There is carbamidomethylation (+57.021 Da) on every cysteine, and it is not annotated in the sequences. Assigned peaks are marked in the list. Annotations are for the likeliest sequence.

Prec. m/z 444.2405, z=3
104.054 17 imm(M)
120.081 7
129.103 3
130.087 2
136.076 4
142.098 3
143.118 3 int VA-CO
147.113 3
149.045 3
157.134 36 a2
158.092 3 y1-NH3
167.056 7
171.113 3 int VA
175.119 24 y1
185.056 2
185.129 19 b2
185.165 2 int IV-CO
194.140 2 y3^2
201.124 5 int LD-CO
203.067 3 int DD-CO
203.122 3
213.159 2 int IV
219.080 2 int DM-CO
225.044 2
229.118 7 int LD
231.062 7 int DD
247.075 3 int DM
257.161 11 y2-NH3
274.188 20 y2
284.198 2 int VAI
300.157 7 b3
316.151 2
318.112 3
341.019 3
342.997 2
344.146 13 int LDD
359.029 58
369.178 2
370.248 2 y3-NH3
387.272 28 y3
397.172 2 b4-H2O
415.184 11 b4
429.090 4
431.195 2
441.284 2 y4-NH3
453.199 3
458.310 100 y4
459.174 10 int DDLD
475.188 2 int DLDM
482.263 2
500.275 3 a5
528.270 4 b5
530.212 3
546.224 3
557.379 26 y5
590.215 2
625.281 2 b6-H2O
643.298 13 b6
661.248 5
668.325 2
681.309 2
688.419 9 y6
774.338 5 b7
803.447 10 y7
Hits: {"ALDDLDMVAIVR": "99%"}
Mods: none; Formula: C57H99N15O19S; Precursor error: +2.6 ppm; Explained intensity: 76%; Bonds covered: 10 of 11; Protein match: X-ray repair cross-complementing protein 5 (XRCC5, P13010); Residues: 383-394; Protein's organism: Homo sapiens; Measured neutral mass: 1329.700 Da

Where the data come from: Sample from Homo sapiens. Experimental condition: material: colorectal tissue, microdissected cells (FFPE); clinical group: adenoma. MS2 fragmentation method: HCD.